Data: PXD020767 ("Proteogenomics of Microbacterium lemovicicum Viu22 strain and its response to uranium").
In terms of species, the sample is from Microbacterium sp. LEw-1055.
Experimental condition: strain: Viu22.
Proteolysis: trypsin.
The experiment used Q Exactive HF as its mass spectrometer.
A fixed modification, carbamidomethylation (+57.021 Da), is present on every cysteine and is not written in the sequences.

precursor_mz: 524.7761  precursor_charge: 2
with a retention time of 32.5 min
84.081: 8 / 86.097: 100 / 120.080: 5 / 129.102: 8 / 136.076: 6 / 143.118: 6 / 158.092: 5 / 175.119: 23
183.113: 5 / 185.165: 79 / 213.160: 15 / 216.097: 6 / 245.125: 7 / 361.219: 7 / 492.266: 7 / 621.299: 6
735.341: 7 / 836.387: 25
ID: LVTNEMVSR
Confidence: 99%
Modified residues: none; Mass error: -0.6 ppm; Intensity explained: 88%; Bonds covered: 6 of 8; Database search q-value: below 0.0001; Observed mass: 1047.538 Da; Residues the ladder does not order: L1-V2, V7-S8
Labelled peaks:
86.097  L/I immonium
185.165  a2
836.387  y7
175.119  y1
213.160  b2
245.125  y2-NH3
492.266  y4
361.219  y3
735.341  y6
621.299  y5
216.097  int(TN)
158.092  y1-NH3